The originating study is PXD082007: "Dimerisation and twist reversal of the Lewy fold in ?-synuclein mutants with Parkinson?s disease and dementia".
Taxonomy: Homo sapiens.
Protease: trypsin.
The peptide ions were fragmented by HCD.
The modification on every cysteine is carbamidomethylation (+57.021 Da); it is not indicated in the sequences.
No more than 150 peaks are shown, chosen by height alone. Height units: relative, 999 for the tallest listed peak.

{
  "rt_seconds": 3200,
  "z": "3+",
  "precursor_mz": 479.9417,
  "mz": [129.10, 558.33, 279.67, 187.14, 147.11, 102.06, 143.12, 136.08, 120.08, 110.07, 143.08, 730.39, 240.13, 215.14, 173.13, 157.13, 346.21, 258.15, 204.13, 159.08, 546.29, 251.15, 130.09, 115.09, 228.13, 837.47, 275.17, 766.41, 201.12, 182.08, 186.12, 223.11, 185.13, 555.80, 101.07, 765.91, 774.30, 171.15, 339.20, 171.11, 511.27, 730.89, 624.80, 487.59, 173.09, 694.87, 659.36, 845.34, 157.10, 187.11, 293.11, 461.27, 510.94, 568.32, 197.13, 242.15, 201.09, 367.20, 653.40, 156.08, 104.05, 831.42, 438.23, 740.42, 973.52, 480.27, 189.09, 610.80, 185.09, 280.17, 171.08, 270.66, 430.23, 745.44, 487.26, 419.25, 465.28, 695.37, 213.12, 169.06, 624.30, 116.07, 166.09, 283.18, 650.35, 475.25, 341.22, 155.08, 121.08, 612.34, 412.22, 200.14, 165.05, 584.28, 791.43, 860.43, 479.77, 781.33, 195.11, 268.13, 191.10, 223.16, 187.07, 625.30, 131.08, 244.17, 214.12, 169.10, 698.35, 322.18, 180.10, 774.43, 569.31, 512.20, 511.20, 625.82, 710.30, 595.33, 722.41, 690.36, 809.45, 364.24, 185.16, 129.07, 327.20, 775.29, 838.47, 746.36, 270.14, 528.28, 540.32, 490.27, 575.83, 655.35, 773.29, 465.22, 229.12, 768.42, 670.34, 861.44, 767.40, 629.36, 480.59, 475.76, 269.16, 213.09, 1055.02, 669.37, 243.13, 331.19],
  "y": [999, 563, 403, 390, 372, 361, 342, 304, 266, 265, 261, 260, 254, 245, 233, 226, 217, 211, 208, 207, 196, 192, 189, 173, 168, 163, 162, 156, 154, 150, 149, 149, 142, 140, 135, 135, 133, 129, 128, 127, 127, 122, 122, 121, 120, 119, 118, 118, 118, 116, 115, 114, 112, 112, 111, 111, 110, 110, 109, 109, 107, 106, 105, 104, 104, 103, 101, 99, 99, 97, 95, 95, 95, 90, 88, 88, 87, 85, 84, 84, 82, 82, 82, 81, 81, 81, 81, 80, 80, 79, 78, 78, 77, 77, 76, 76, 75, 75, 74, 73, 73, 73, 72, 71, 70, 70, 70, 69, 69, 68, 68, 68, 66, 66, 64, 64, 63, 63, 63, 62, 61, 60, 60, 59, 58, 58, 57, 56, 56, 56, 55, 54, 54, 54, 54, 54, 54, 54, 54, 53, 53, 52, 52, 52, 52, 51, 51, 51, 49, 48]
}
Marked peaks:
mz,ion
147.11,y1 +K
461.27,y4 +GKE
558.33,y5 +P
279.67,y5²⁺
629.36,y6 +A
860.43,y9 +GSS
973.52,y10 +L
487.26,y10²⁺
555.80,y11²⁺ +H
612.34,y12²⁺ +L
215.14,b2 +TL
465.28,b4 +LH
722.41,b7 +LGS
809.45,b8 +S
129.10,y1-H2O
130.09,y1-NH3
258.15,y2-H2O
540.32,y5-H2O
270.66,y5-H2O²⁺
197.13,b2-H2O
791.43,b8-H2O
187.14,a2
283.18,internal PGK
364.24,internal LLH
412.22,internal PGKE
102.06,immonium E
110.07,immonium H
280.17,y5²⁺ iso1
861.44,y9 iso1
Proposed sequence: TLLHLGSSAPGKEK
Assignment confidence: highly likely, 90%
Alternatives: none found
Formula: C63H108N18O20 | Calculated mass: 1436.7987 Da | Mass error: +3.2 ppm | Intensity explained: 30% | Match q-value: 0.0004 | Protein: Centrosomal protein of 170 kDa (CEP170, Q5SW79) | Taxon: Homo sapiens | Precursor neutral mass: 1436.803 Da